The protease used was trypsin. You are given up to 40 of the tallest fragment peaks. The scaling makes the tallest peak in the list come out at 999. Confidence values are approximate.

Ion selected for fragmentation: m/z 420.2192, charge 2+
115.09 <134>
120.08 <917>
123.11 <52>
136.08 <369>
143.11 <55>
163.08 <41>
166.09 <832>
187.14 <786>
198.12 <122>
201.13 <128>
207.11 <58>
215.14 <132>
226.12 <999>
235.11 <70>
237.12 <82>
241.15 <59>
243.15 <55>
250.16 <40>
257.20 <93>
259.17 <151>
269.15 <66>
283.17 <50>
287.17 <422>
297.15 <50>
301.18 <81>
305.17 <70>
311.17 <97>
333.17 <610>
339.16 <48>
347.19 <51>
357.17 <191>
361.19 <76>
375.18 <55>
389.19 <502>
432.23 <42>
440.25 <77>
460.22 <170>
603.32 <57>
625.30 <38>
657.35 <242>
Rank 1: TLPQYAF - 90%
Modifications: none
Chemical formula: C41H58N8O11
Mass error: +1.6 ppm
Matched intensity: 64%
Bond coverage: 4 of 6
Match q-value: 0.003
Fragment assignments:
- Imm-F, 120.08
- Imm-Y, 136.08
- y1, 166.09
- a2, 187.14
- internal PQ-CO, 198.12
- internal YA-CO, 207.11
- b2, 215.14
- internal PQ, 226.12
- internal YA, 235.11
- y2, 237.12
- internal PQY, 389.19
- b4, 440.25
- internal PQYA, 460.22
- b5, 603.32
- y5, 625.30